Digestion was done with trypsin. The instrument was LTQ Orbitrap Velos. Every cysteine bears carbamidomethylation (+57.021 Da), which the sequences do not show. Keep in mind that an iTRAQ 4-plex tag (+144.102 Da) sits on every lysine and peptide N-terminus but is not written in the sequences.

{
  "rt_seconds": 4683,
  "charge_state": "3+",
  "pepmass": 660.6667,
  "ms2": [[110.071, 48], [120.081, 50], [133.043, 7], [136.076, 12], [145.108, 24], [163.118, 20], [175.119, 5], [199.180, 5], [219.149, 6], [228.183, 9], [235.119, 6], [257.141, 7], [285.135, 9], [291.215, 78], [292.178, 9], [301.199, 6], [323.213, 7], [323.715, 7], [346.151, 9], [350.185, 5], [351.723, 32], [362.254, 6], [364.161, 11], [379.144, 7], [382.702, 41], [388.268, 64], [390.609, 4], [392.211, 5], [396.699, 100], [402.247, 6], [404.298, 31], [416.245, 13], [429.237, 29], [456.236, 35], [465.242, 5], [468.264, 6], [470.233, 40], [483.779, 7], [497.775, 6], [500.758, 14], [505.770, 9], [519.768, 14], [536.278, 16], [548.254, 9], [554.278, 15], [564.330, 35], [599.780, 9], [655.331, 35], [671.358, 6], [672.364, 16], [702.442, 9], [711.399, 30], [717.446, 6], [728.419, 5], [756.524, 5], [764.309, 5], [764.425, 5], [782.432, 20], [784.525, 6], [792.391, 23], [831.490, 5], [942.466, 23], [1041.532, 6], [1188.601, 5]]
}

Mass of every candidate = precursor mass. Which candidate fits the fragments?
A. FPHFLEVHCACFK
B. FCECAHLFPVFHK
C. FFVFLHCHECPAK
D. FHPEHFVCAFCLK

Candidate D. Ion matches (b and y): 2 for A, 2 for B, 4 for C and 16 for D.

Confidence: firm, 99%
Interpreted peaks:
110.071  Imm-H
120.081  Imm-F
133.043  Imm-C(cam)
145.108  intact tag
235.119  internal HP
257.141  internal HF-CO
285.135  internal HF
291.215  y1
292.178  b1
346.151  internal HPE-H2O
364.161  internal HPE
379.144  internal CAF
396.699  b5^2+
404.298  y2
429.237  b2
470.233  b6^2+
519.768  b7^2+
564.330  y3
599.780  b8^2+
655.331  b4
711.399  y4
782.432  y5
792.391  b5
942.466  y6
1041.532  y7
1188.601  y8